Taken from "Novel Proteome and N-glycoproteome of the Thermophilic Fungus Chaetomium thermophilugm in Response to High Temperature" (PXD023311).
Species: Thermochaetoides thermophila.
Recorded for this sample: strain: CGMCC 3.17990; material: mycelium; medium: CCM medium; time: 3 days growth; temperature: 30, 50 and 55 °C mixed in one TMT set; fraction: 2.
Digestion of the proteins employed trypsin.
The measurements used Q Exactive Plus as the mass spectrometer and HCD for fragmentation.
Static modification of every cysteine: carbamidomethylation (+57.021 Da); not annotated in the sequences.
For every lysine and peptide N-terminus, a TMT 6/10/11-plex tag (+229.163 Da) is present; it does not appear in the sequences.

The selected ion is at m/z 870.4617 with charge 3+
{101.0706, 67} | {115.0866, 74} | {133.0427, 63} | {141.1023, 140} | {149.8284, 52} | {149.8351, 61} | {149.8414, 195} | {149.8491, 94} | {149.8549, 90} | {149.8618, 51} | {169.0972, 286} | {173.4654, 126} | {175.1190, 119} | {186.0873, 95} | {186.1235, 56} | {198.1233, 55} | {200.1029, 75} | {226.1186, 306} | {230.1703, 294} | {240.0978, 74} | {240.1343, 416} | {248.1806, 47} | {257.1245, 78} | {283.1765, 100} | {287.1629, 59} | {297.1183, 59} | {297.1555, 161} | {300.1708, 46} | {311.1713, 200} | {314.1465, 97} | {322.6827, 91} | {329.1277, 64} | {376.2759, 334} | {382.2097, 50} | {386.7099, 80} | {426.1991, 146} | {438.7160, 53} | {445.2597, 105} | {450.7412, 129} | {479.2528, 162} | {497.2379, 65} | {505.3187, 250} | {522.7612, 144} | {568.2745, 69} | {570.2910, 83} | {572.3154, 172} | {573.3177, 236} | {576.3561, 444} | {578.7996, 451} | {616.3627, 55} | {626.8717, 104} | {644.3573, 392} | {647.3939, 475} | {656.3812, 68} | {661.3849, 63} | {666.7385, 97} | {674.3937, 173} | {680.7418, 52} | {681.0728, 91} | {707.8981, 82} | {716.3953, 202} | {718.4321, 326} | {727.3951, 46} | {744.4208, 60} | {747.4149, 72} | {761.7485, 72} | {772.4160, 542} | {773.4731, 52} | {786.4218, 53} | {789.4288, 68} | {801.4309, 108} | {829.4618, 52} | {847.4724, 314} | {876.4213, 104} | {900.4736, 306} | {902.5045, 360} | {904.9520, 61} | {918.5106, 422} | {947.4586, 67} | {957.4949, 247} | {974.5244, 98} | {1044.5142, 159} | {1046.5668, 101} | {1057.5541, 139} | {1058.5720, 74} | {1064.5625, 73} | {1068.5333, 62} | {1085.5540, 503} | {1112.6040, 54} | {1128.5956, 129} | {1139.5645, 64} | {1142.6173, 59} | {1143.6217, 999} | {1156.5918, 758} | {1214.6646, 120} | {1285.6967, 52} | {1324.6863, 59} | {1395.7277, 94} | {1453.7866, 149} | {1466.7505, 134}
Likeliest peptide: SQQAQQGQAPAAAPQAEAAAEK (0.99)
Molecular formula: C104[13C]8H183N31[15N]2O38
Mass error: +0.8 ppm
Explained intensity: 68%
Bond coverage: 19 of 21
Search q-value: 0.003
Protein: Polyadenylate-binding protein (CTHT_0042990, G0SAP2)
Protein positions: 745-766
Organism: Chaetomium thermophilum
Residues whose order the peaks leave open: S1-Q2, P10-A11
Assignments: 1143.6217 [y9], 1156.5918 [b9], 772.4160 [b5], 1085.5540 [b8], 647.3939 [y4], 576.3561 [y3], 918.5106 [y7], 240.1343 [internal APA], 644.3573 [b4], 376.2759 [y1], 718.4321 [y5], 847.4724 [y6], 900.4736 [b6], 226.1186 [internal PQ], 230.1703 [cleaved tag], 169.0972 [internal AP], 505.3187 [y2], 957.4949 [b7], 573.3177 [b3], 311.1713 [internal APAA], 572.3154 [y9²⁺], 297.1555 [internal QAP], 1453.7866 [y13], 426.1991 [internal PQAE], 141.1023 [internal AP-CO], 1057.5541 [a8], 1466.7505 [b13], 1128.5956 [a9], 1214.6646 [y10], 445.2597 [b2], 1046.5668 [y8], 314.1465 [internal QQG], 186.0873 [internal QG], 1395.7277 [b12], 257.1245 [internal QQ], 200.1029 [internal QA], 568.2745 [internal PQAEAA], 101.0706 [imm(Q)], 497.2379 [internal PQAEA], 1139.5645 [b9-NH3], 1068.5333 [b8-NH3], 744.4208 [a5], 1324.6863 [b11], 198.1233 [internal PQ-CO], 616.3627 [a4], 829.4618 [y6-H2O], 1285.6967 [y11], 727.3951 [y13²⁺]